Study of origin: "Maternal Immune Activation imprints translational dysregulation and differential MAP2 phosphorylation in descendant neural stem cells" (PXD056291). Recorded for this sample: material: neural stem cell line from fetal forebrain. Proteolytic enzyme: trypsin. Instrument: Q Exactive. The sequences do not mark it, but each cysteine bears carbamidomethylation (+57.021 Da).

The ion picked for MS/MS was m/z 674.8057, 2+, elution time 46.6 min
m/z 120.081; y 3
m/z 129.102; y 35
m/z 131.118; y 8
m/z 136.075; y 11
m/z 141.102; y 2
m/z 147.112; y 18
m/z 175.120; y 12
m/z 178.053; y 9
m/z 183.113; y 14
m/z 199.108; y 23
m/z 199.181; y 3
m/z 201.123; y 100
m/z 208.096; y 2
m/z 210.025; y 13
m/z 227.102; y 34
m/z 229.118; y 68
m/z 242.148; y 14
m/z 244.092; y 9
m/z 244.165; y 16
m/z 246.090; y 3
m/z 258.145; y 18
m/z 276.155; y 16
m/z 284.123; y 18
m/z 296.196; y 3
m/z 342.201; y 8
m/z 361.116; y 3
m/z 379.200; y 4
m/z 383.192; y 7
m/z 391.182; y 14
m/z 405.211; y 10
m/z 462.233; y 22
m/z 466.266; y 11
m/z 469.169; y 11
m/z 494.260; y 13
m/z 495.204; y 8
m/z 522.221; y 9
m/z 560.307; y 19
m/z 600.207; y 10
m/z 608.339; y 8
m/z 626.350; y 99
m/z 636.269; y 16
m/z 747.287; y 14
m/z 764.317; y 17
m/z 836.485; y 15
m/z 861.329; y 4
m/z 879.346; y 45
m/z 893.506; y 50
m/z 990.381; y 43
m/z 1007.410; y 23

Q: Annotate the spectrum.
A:
129.102	y1-H2O
147.112	y1
201.123	a2
229.118	b2
242.148	int IQ
244.092	int QD
246.090	int NM
258.145	y2-H2O
276.155	y2
342.201	b3
361.116	int NMD
391.182	y3
495.204	y8-H2O^2
522.221	y4
636.269	y5
764.317	y6
879.346	y7
990.381	y8-NH3
1007.410	y8

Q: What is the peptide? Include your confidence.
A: DLIQDQNMDEK
Reliability: secure

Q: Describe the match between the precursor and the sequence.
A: The calculated m/z is 674.8061, so the error is -0.6 ppm.

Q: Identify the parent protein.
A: Pinin (Pnn, O35691), residues 126 to 136.